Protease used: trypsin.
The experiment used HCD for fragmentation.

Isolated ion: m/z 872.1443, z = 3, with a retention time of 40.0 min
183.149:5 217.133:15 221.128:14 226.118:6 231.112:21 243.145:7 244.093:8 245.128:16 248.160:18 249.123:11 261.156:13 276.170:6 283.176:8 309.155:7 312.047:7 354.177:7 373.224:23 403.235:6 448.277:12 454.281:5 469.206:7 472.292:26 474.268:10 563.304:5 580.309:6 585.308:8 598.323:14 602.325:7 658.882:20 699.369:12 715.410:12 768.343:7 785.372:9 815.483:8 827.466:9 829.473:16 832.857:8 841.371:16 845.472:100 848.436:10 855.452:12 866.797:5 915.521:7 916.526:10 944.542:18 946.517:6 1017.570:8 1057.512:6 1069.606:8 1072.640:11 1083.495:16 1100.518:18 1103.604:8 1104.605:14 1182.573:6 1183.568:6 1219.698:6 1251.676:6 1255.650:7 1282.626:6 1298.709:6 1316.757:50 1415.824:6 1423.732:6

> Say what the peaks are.
y(2) +TK 248.160
y(4) +TV 448.277
y(5) +D 563.304
y(8) +PGK 845.472
y(9) +V 944.542
y(10) +K 1072.640
y(11) +F 1219.698
y(12) +P 1316.757
y(12)^2 658.882
y(13) +V 1415.824
y(17)^2 915.521
b(2) +[+43.0058]-KA 243.145
b(7) 785.372
b(10) +LSD 1100.518
y(8)-H2O 827.466
b(2)-NH3 226.118
b(3)-NH3 354.177
b(4)-NH3 469.206
b(10)-NH3 1083.495
b(11)-NH3 1182.573
int. PF-CO 217.133
int. QD 244.093
int. PF 245.128
int. FK 276.170
int. PGK 283.176
int. PFK 373.224
int. VPFK 472.292
int. PGKDTV 598.323
b(11)-NH3 iso1 1183.568

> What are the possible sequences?
[+43.0058]-KAQDEGLLSDVVPFKVPGKDTVTK, secure

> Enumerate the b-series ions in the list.
b2, b7 and b10.